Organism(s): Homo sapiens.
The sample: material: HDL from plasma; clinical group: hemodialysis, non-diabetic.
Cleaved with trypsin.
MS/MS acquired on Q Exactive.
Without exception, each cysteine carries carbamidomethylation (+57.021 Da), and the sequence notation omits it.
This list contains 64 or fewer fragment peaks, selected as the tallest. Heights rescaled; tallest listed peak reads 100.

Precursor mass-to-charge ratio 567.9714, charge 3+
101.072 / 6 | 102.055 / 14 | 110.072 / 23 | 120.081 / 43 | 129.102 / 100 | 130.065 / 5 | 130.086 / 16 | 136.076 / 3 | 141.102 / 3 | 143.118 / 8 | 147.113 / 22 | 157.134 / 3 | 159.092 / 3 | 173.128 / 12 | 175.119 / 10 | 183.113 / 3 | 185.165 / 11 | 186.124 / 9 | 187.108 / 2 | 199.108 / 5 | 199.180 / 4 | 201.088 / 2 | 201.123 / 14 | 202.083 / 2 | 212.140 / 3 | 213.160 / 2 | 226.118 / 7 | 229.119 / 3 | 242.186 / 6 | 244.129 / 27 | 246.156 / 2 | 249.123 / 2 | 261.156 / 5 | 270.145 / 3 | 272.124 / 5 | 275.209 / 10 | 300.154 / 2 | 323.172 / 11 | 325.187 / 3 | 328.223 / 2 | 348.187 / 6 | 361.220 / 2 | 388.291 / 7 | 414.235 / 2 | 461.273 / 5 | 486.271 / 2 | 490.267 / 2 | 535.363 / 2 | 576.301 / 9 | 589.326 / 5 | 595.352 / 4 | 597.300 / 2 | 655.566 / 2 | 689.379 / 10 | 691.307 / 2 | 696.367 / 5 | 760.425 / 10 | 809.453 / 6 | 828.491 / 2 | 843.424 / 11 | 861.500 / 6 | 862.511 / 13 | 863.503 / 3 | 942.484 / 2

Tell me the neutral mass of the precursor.
That works out to 1700.892 Da: (m/z − 1.00728) × 3.

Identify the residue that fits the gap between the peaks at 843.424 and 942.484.
The residue matching the gap of 99.060 is valine (V), residue mass 99.068.

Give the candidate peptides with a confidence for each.
LKGDIDSNVAIDLSNK - very high

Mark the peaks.
129.102 (y1-H2O), 130.086 (y1-NH3), 141.102 (b3-H2O++), 147.113 (y1), 199.108 (b4-NH3++), 242.186 (b2), 244.129 (y2-NH3), 261.156 (y2), 300.154 (AID internal), 348.187 (y3), 414.235 (b4), 461.273 (y4), 576.301 (y5), 689.379 (y6), 760.425 (y7), 843.424 (b8), 942.484 (b9)

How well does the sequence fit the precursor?
The calculated m/z equals 567.9721; accordingly, the error equals -1.2 ppm.

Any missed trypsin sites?
Missed after K2; count 1.

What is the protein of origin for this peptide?
Platelet-activating factor acetylhydrolase (PLA2G7, Q13093), residues 371 to 386.